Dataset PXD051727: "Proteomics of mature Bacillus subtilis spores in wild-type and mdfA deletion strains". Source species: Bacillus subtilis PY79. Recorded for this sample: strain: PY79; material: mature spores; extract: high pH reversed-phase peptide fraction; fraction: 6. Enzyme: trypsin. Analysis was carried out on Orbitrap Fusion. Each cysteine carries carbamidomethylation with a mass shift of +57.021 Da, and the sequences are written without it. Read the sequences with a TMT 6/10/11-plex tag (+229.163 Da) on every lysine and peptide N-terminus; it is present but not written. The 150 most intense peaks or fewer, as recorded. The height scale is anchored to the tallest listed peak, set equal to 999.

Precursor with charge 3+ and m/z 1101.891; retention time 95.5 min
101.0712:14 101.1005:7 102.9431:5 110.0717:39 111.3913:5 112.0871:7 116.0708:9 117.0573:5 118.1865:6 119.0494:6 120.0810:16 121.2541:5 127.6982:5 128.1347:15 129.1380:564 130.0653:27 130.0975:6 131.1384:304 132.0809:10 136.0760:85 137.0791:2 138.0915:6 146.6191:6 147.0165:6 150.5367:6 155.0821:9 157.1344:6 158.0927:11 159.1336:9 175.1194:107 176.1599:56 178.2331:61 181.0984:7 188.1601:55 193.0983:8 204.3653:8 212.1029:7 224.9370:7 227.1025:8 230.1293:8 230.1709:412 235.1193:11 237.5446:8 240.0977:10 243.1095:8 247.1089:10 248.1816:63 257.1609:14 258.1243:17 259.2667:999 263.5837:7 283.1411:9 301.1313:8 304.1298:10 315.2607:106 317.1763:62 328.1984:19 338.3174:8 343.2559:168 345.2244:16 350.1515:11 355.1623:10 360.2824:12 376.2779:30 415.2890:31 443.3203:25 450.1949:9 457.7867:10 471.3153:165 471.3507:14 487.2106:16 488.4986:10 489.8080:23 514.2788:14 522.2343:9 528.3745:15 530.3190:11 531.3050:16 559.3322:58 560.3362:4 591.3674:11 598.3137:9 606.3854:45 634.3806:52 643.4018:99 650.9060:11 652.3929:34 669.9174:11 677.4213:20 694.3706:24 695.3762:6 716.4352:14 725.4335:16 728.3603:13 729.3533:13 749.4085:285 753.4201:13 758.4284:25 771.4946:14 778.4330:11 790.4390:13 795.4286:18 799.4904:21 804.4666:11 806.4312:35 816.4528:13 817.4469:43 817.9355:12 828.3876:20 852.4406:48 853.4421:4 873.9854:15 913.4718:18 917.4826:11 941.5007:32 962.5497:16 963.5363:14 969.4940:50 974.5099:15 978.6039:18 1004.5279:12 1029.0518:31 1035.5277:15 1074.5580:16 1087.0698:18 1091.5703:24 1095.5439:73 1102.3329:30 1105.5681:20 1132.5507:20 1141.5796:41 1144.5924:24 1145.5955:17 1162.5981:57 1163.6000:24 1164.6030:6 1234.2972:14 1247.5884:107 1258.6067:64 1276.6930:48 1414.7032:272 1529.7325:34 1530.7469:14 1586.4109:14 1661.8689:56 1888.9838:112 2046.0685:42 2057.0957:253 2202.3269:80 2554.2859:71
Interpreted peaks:
101.0712 imm. Q
112.0871 imm. R-NH3
128.1347 tag reporter
129.1380 tag reporter
131.1384 tag reporter
136.0760 imm. Y
137.0791 imm. Y 13C
158.0927 y1-NH3
175.1194 y1
230.1293 int WA-CO
230.1709 whole tag
257.1609 y2-NH3
258.1243 int WA
301.1313 int GWG
315.2607 a1
328.1984 y3-NH3
343.2559 b1
345.2244 y3
350.1515 int YW
415.2890 int GK
443.3203 a2
471.3153 b2
471.3507 int KI
514.2788 y4-NH3
522.2343 int TYWA
528.3745 int GKI
530.3190 int N[Deamidated]GK
531.3050 y4
606.3854 a3
634.3806 b3
643.4018 int N[Deamidated]GKI
694.3706 y5
695.3762 y5 13C
749.4085 b4
778.4330 a5
806.4312 b5
852.4406 y7
853.4421 y7 13C
941.5007 a6
969.4940 b6
1029.0518 y16(2+)
1095.5439 y9
1132.5507 b7
1247.5884 b8
1258.6067 y10
1414.7032 y12
1529.7325 y13
1530.7469 y13 13C
1661.8689 b10
2046.0685 b14
2057.0957 y16
Match: LQYN[Deamidated]GYYN[Deamidated]GKIDGVYGWGTYWAVR - firm
Modifications: deamidation on N4 and deamidation on N8
Share of listed intensity explained: 57%
Bonds covered: 18 of 23
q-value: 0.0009
Taxon: Bacillus subtilis
Neutral mass: 3302.651 Da
Residues whose order the peaks leave open: G9-K10, G13-V14, G16-W17, G18-T19, A22-V23